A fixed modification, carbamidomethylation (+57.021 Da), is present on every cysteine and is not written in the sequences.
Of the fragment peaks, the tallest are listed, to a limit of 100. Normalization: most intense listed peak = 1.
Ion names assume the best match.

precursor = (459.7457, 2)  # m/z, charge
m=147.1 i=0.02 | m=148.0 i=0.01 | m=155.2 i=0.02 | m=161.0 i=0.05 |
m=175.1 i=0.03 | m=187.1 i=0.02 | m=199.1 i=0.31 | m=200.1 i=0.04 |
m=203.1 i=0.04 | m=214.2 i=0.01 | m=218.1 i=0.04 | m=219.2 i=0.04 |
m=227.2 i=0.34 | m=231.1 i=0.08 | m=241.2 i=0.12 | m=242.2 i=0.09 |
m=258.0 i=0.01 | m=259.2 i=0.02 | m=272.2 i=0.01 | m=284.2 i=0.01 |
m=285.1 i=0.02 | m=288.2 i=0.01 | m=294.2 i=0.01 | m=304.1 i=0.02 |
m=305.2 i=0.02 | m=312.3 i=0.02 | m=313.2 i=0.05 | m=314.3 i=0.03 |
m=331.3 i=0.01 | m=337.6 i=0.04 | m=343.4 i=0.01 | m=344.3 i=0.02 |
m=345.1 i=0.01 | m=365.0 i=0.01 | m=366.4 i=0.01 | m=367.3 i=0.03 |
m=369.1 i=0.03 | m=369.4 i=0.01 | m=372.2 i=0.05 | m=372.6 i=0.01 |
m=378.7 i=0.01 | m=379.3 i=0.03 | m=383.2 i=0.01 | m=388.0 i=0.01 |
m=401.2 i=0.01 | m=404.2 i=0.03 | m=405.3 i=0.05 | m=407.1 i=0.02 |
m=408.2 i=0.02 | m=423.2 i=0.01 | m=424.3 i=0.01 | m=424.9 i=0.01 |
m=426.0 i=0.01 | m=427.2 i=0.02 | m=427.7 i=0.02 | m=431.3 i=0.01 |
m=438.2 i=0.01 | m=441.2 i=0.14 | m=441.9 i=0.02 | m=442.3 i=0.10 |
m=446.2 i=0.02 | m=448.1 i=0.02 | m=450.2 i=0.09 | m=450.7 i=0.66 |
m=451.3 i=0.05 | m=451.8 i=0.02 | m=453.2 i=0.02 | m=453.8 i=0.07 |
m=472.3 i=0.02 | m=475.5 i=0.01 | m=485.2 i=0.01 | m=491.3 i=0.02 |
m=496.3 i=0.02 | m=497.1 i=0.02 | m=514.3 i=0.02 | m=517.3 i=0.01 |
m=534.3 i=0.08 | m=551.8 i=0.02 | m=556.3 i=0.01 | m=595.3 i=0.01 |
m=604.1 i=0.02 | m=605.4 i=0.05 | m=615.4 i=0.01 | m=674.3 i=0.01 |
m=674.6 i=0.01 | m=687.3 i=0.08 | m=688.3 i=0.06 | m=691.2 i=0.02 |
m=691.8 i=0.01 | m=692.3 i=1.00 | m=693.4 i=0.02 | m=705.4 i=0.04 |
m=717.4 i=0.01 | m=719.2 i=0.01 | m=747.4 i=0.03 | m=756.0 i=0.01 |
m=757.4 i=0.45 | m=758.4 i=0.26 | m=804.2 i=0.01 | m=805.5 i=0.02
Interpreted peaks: 175.1 y1, 405.3 y3, 534.3 y4, 605.4 y5, 692.3 y6, 227.2 b2, 314.3 b3, 514.3 b5, 367.3 b4-H2O, 496.3 b5-H2O, 199.1 a2, 450.7 p-H2O^2+, 693.4 y6 isotope
Ranked matches: {"LLSAETER": "high"}
Mods: none
Chemical formula: C38H67N11O15
Calculated mass: 917.4818 Da
Precursor error: -5.4 ppm
Share of listed intensity explained: 47%
Backbone bonds with an ion: 5 of 7
From protein: PH domain-containing protein (AB1Y20_002775, A0AB34JCS0)
Position in protein: 286-293
Protein's organism: Prymnesium parvum

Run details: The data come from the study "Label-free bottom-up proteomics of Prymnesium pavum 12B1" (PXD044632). Species: Prymnesium parvum. Experimental condition: strain: 12B1; material: lyophilized cell pellet; extract: tryptic peptides (urea/SDS lysate). Enzyme: trypsin. The measurements used Orbitrap Fusion as the mass spectrometer and CID for fragmentation. Fragments were measured at unit resolution, so match them within 0.5 m/z.